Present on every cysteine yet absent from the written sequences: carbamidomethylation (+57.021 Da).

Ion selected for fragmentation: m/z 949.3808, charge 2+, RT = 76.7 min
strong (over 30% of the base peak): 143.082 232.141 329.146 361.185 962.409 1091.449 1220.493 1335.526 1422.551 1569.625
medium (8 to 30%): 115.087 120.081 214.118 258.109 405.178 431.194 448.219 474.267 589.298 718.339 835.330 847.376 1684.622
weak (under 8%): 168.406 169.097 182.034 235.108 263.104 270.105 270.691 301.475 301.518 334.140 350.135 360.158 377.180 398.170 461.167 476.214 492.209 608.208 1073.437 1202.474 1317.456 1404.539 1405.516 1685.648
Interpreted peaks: 232.141 (y2) | 361.185 (y3) | 474.267 (y4) | 589.298 (y5) | 718.339 (y6) | 847.376 (y7) | 962.409 (y8) | 1091.449 (y9) | 1220.493 (y10) | 1335.526 (y11) | 1422.551 (y12) | 1569.625 (y13) | 143.082 (b2) | 214.118 (b3) | 329.146 (b4) | 476.214 (b5) | 1073.437 (y9-H2O) | 1202.474 (y10-H2O) | 1404.539 (y12-H2O) | 1405.516 (y12-NH3) | 115.087 (a2) | 448.219 (a5) | 235.108 (int(FS)) | 258.109 (int(AAD)) | 263.104 (int(DF)) | 334.140 (int(ADF)) | 350.135 (int(DFS)) | 405.178 (int(AADF)) | 120.081 (imm F)
Putative IDs: {"AAADFSDEEDEEDIEGR": "confident"}
Calculated mass: 1896.7497 Da
Precursor mass error: -1.4 ppm
Share of listed intensity explained: 88%
Backbone bonds with an ion: 14 of 16
Source protein: Striatin (STRN, A0A8V0Y0R2)
Residues: 260-276
Taxon: Gallus gallus

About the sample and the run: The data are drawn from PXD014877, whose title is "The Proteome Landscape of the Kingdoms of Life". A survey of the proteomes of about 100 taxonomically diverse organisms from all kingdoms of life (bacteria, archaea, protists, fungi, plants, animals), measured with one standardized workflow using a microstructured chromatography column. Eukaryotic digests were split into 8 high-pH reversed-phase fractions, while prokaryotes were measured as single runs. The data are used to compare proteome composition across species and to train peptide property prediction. The peptides come from proteins digested with trypsin. Mass spectrometer Q Exactive, fragmentation HCD.